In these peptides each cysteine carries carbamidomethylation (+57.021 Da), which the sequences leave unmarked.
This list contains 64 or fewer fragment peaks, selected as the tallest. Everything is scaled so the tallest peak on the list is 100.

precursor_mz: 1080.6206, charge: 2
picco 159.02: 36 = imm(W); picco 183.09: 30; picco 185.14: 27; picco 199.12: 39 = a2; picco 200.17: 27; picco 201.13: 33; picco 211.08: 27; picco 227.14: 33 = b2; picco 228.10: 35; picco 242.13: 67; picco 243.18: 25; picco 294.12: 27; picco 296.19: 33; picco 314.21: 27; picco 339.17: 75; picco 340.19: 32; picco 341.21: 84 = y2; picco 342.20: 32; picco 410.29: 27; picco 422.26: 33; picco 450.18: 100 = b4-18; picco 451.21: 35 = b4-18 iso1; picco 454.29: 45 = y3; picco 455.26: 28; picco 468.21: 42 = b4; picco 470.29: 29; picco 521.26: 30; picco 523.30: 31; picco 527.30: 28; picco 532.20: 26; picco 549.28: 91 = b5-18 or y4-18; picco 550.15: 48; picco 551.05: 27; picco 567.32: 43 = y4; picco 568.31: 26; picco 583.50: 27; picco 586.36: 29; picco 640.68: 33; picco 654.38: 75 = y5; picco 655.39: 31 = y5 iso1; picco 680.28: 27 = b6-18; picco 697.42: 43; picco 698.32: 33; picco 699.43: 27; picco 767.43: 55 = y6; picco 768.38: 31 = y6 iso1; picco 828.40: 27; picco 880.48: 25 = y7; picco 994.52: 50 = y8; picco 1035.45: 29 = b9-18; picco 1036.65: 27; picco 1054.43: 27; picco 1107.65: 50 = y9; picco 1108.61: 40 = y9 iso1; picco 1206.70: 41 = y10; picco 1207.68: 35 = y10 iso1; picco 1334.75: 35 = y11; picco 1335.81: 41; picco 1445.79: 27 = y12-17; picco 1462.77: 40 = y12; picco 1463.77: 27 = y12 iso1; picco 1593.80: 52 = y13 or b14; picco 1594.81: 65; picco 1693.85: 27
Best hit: EPLQVMQQVLNIISLLWK[+8.0142], 0.99
Elemental formula: C94[13C]6H166N22[15N]2O26S | Theoretical neutral mass: 2159.2268 Da | Precursor error: -0.1 ppm | Matched intensity: 50% | Bond coverage: 13 of 17 | From protein: Testis-expressed protein 10 (TEX10, Q9NXF1) | Organism: Homo sapiens | Measured neutral mass: 2159.227 Da | Stretches of unproven order: E1-P2, L3-Q4, V5-M6, W17-K18

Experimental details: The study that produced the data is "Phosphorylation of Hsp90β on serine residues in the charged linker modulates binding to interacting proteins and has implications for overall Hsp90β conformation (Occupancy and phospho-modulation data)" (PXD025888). The analysed material came from Homo sapiens. Spectra were acquired on Orbitrap Fusion. MS2 resolution: low (0.5 m/z tolerance).